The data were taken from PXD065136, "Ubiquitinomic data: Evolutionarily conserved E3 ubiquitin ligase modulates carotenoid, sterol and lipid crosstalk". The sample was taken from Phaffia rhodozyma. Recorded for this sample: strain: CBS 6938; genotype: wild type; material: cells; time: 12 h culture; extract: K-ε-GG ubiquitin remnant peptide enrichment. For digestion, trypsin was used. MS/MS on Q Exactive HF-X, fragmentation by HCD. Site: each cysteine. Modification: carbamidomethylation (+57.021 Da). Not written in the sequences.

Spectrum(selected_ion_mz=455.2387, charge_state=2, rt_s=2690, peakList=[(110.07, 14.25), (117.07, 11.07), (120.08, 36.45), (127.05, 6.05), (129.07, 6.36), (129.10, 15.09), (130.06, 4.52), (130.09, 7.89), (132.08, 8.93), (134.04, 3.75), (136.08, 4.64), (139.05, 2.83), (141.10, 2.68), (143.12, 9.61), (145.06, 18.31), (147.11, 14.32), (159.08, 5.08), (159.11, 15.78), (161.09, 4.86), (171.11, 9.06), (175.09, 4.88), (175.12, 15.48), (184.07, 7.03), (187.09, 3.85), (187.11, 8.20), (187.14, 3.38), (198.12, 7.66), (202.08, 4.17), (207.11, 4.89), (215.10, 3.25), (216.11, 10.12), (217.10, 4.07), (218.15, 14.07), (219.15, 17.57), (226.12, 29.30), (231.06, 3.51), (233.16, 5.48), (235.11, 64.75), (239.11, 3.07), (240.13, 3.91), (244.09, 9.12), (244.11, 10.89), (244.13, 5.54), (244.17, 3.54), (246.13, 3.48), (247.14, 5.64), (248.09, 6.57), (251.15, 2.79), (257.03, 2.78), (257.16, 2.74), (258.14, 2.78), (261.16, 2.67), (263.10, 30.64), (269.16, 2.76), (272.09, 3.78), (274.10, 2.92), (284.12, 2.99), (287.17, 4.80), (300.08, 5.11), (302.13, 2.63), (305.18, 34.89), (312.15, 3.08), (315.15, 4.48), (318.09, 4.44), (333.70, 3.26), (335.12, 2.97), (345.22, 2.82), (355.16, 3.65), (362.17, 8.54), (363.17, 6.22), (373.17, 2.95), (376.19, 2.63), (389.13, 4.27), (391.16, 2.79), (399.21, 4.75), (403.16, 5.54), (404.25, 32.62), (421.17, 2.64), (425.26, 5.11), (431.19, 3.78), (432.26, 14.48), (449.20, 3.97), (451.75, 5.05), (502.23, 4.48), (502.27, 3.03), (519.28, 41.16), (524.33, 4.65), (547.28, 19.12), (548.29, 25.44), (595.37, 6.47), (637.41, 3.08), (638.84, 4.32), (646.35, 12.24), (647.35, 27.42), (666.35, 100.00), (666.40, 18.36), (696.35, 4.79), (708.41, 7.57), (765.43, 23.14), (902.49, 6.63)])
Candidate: GSVFDVSAK (0.99)
Mods: none; Theoretical neutral mass: 908.4603 Da; Share of listed intensity explained: 39%; Backbone bonds with an ion: 7 of 8; Protein: Cytochrome b5 (A0A0F7SGQ0); Organism: Phaffia rhodozyma; Residues the ladder does not order: G1-S2
Annotated peaks:
y6	666.35
y5	519.28
imm F	120.08
y3	305.18
y4	404.25
b3-H2O	226.12
b2	145.06
y1-H2O	129.10
y1	147.11
y2	218.15
a2	117.07
int VFD	362.17
y1-NH3	130.09
b2-H2O	127.05
b3	244.13
y3-H2O	287.17
int SVFD	449.20
int VSA-H2O	240.13
int DVS-H2O	284.12
int DVSA	373.17
int VSA	258.14
int DVS	302.13